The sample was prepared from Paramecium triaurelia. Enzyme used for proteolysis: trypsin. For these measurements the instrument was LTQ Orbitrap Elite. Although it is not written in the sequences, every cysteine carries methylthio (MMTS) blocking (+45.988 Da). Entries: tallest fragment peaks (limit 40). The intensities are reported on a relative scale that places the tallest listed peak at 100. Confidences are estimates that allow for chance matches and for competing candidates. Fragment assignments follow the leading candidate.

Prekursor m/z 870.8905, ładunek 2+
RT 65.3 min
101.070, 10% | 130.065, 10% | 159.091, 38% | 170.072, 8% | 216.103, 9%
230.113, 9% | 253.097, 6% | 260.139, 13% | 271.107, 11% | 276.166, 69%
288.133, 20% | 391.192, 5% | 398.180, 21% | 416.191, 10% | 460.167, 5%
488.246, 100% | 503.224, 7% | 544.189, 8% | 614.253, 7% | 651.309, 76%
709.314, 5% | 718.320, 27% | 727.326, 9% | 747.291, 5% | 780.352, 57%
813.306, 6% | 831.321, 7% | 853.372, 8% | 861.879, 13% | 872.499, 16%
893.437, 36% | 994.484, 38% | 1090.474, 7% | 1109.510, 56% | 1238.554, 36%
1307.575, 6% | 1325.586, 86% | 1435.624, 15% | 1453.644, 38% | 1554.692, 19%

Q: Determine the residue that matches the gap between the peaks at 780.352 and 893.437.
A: That is a gap of 113.085, so it matches leucine or isoleucine (L/I) (residue mass 113.084).

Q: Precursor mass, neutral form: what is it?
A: With 1.00728 as the proton mass, (m/z − 1.00728) × 2 = 1739.766 Da.

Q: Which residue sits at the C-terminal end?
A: R, arginine.

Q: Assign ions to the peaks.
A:
y2 +TR: 276.166
y3 +D: 391.192
y4 +P: 488.246
y5 +Y: 651.309
y6 +E: 780.352
y7 +L: 893.437
y8 +T: 994.484
y9 +D: 1109.510
y10 +E: 1238.554
y11 +S: 1325.586
y12 +Q: 1453.644
y12(2+): 727.326
y13 +T: 1554.692
b2 +WT: 288.133
b3 +Q: 416.191
b4 +S: 503.224
b6 +ED: 747.291
b9 +TLE: 1090.474
y11-H2O: 1307.575
y12-H2O: 1435.624
y12-H2O(2+): 718.320
b3-H2O: 398.180
b5-H2O: 614.253
b7-NH3: 831.321
a2: 260.139
parent-H2O(2+): 861.879
int TQ: 230.113
int QSED: 460.167
imm Q: 101.070
imm W: 159.091

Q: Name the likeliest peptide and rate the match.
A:
1) WTQSEDTLEYPDTR (prob. 0.99)

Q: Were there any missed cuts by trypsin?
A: None present.

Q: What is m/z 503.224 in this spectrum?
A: For m/z 503.224, the assignment is b4: the first 4 residues (WTQS), charge 1+.